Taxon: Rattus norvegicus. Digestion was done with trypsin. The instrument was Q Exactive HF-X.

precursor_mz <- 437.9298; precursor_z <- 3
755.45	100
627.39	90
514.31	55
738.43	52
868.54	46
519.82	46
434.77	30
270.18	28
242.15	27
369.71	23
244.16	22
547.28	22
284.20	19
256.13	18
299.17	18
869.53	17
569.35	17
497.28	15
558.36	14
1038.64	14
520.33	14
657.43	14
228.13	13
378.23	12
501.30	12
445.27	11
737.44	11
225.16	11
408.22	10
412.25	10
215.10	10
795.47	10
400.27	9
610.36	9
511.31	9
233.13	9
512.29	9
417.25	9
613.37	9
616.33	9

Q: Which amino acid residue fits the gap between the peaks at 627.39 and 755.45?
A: Taking the difference yields 128.06, in agreement with glutamine (Q), residue mass 128.06.

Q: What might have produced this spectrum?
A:
1) SSVGLIQLNRPK | very high, 99%

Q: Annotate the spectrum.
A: 400.27 is y3+; 514.31 is y4+; 627.39 is y5+; 755.45 is y6+; 378.23 is y6++; 868.54 is y7+; 434.77 is y7++; 1038.64 is y9+; 519.82 is y9++; 569.35 is y10++; 497.28 is y4-NH3+; 610.36 is y5-NH3+; 738.43 is y6-NH3+; 369.71 is y6-NH3++; 511.31 is y9-NH3++; 256.13 is b3-H2O+; 242.15 is int. IQ; 270.18 is int. VGL; 512.29 is int. QLNR

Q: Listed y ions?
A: y3, y4, y5, y6, y7, y9 and y10.

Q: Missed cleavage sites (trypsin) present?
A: The peptide contains none.

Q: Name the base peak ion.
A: That's y6+ at m/z 755.45, in other words the last 6 residues (QLNRPK), charge 1+.

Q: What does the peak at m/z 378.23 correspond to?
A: The annotation at m/z 378.23 is y6++, which stands for the last 6 residues (QLNRPK), charge 2+.